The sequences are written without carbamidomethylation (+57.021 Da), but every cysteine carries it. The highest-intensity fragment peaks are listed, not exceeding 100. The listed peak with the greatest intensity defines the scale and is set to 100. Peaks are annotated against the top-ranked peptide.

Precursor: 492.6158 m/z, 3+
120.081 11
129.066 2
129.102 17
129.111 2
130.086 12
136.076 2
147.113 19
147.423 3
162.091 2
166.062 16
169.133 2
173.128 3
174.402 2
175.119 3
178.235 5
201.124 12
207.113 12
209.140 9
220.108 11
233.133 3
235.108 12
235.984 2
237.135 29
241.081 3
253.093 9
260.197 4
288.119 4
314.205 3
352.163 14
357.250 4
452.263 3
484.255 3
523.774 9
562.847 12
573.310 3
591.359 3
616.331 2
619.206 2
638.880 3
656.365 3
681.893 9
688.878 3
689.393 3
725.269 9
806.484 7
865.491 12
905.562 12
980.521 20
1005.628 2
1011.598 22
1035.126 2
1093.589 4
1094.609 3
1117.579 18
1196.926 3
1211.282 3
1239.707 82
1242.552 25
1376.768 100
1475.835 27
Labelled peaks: y1-H2O 129.102, y1-NH3 130.086, y1 147.113, y4-NH3^2+ 201.124, a2 209.140, b2 237.135, int. HD 253.093, y2 260.197, y3-NH3 314.205, b3 352.163, y11^2+ 562.847, b11^2+ 573.310, b13-H2O^2+ 656.365, y10 1011.598, y12 1239.707, y13 1376.768, precursor 1475.835
Sequence: VHDLPARPATSALK, 0.99
Modifications: none
Monoisotopic mass: 1474.8256 Da
Mass error: -0.0 ppm
Matched intensity: 59%
Cleavages seen: 7 of 13
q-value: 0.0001
Measured neutral mass: 1474.826 Da
Order not fixed by the main ion series: P5-S11

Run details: Species in the dataset: Spodoptera frugiperda and Trichoplusia ni. The proteins had been digested by trypsin. These are deconvoluted peaks, so an ion of higher charge, the precursor included, can appear at its 1+ m/z.